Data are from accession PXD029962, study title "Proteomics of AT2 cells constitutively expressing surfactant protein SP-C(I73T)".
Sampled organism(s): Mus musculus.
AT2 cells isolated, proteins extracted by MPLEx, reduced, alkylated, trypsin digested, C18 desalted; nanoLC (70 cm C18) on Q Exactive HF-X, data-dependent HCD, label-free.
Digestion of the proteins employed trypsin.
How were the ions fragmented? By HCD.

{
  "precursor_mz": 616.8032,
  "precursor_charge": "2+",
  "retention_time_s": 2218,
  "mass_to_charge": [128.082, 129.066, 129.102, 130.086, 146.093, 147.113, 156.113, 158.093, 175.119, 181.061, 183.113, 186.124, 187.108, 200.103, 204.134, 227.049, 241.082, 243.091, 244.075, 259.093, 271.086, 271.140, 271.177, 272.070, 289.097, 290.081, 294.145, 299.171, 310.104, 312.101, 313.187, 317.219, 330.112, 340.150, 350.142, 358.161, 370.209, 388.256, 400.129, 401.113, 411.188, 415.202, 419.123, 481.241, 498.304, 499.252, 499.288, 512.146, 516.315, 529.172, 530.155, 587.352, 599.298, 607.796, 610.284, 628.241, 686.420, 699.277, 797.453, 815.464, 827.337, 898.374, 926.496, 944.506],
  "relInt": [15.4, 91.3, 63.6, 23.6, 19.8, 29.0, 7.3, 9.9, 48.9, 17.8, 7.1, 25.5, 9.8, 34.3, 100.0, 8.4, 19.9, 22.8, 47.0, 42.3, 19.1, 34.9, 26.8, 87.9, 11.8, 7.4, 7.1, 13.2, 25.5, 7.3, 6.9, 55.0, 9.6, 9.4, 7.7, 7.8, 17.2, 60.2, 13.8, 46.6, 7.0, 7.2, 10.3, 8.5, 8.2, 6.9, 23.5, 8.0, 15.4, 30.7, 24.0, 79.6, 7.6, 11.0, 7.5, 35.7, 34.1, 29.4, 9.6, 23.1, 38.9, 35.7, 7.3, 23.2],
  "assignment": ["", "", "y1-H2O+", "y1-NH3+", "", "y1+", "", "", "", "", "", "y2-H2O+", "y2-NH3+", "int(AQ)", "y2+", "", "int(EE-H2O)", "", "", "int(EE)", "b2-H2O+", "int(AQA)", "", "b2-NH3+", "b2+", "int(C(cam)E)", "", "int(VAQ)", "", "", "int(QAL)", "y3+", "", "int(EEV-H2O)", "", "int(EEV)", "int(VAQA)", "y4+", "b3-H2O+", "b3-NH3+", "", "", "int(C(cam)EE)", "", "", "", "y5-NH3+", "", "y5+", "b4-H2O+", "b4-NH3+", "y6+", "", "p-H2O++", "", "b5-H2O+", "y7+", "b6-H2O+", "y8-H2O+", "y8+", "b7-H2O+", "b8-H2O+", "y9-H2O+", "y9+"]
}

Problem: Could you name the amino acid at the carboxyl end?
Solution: Lysine, i.e. K.

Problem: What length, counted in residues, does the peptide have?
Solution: It has 11 residues.

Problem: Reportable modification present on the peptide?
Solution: Yes, it bears carbamidomethylation on C2.

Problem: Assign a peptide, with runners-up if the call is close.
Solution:
  QC(cam)EEVAQALGK - 0.99

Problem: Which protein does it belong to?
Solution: Galactokinase (Galk1, Q9R0N0), residues 242 to 252.

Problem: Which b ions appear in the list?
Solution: b2.

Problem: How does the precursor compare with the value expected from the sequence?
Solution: The error is +4.2 ppm relative to the theoretical m/z of 616.8006.